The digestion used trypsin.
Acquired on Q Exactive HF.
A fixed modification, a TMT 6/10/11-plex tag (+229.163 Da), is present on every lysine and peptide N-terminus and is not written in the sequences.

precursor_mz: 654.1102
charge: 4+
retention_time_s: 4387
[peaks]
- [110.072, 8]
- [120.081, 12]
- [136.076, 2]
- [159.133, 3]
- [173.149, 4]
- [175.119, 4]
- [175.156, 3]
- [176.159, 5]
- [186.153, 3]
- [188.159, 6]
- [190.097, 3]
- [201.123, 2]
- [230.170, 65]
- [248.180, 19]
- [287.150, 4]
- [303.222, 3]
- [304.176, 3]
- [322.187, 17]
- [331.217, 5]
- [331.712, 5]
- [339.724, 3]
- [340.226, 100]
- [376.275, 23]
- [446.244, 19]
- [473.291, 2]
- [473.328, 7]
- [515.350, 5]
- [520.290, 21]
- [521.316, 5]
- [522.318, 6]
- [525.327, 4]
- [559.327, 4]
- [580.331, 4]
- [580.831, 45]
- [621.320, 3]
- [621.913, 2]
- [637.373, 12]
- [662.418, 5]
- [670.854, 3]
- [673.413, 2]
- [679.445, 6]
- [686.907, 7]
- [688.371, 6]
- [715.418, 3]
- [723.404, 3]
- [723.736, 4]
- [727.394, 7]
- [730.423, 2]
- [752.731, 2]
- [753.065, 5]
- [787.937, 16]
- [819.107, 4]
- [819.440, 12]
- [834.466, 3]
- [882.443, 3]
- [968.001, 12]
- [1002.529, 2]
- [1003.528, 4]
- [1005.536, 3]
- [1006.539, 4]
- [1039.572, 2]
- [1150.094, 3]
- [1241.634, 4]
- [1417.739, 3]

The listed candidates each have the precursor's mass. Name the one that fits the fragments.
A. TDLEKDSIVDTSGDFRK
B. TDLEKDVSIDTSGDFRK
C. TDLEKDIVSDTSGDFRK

Choose C, TDLEKDIVSDTSGDFRK. Matched ions (b and y): 15 for A, 15 for B and 20 for C.

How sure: high, 99%
Fragment matches: {"120.081": "imm. F", "230.170": "tag ion", "303.222": "a1+", "304.176": "internal FR", "331.217": "b1+", "331.712": "y3-NH3++", "340.226": "y3++", "376.275": "y1+", "446.244": "b2+", "473.291": "internal KD", "515.350": "y2-NH3+", "520.290": "y7++", "559.327": "b3+", "580.831": "b6++", "621.320": "y9++", "637.373": "b7++", "662.418": "y3-NH3+", "670.854": "y10++", "679.445": "y3+", "686.907": "b8++", "688.371": "b4+", "715.418": "internal DLEK", "723.404": "y15+++", "723.736": "y15+++ isotope", "727.394": "y11++", "730.423": "b9++", "787.937": "b10++", "834.466": "y5-NH3+", "968.001": "b14++", "1039.572": "y7+", "1241.634": "y9+"}